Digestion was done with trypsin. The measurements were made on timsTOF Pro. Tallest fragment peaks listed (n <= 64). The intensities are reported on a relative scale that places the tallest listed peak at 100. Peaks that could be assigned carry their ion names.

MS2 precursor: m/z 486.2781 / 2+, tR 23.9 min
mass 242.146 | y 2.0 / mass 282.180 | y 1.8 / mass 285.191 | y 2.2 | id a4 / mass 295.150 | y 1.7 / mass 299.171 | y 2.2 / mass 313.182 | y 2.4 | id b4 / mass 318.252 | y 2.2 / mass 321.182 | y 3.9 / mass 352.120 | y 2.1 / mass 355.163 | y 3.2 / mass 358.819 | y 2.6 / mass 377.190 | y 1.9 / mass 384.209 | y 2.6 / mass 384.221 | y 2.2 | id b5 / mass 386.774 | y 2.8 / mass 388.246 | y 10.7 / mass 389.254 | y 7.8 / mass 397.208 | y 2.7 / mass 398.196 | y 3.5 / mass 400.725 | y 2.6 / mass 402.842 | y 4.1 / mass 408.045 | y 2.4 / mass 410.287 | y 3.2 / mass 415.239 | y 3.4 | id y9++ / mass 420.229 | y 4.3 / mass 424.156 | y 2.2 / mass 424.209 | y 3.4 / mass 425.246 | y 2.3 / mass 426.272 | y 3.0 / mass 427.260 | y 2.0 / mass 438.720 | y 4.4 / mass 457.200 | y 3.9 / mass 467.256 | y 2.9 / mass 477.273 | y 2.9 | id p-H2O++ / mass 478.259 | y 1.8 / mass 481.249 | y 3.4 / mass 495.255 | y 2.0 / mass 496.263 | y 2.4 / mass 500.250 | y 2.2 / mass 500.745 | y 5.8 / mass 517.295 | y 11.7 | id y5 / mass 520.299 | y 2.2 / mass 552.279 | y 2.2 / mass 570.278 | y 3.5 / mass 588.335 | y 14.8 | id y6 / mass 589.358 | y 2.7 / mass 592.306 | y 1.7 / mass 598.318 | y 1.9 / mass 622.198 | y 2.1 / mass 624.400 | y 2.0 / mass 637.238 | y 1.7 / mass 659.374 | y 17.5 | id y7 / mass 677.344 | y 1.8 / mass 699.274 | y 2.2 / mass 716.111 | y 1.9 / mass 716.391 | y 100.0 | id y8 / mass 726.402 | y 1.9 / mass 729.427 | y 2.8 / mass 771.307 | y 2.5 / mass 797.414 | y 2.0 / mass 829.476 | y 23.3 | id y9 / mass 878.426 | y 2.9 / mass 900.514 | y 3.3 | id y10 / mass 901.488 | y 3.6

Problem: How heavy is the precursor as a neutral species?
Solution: With 1.00728 as the proton mass, (m/z − 1.00728) × 2 = 970.542 Da.

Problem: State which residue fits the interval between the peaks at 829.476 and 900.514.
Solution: That is a gap of 71.038, so it matches alanine (A) (residue mass 71.037).

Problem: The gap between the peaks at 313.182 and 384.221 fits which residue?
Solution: The gap is 71.039, which matches alanine (A), residue mass 71.037.

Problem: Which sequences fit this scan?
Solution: AALGAAQ(deam)AGLK
Assignment confidence: 0.99

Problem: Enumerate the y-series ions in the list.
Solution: y5, y6, y7, y8, y9 and y10.

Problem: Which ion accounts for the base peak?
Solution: The signal at m/z 716.391 corresponds to y8, namely the last 8 residues (GAAQAGLK), charge 1+.